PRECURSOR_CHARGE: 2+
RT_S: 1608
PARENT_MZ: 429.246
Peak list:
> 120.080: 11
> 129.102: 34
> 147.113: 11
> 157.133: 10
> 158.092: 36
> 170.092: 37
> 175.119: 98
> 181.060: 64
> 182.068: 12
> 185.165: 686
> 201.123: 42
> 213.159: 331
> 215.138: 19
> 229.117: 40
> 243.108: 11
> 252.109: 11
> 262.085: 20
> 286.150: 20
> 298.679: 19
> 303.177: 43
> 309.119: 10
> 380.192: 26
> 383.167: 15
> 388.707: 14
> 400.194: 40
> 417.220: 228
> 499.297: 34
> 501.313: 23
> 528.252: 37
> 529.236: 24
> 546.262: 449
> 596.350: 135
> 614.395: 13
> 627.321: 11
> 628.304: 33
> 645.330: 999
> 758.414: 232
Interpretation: VLVENGAR
Confidence: secure
Modified residues: none
Formula: C36H64N12O12
Monoisotopic mass: 856.4767 Da
Explained intensity: 87%
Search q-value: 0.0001
Measured neutral mass: 856.477 Da
Residues the ladder does not order: G6-A7
Fragment annotation: 175.119 is y1; 303.177 is y3; 417.220 is y4; 546.262 is y5; 645.330 is y6; 758.414 is y7; 213.159 is b2; 158.092 is y1-NH3; 286.150 is y3-NH3; 400.194 is y4-NH3; 528.252 is y5-H2O; 529.236 is y5-NH3; 627.321 is y6-H2O; 628.304 is y6-NH3; 185.165 is a2; 201.123 is int(VE-CO); 229.117 is int(VE); 243.108 is int(NGA)

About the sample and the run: The analysed material came from Marchantia polymorpha. Proteolytic enzyme: trypsin. Data were collected with HCD fragmentation on Orbitrap Exploris 480.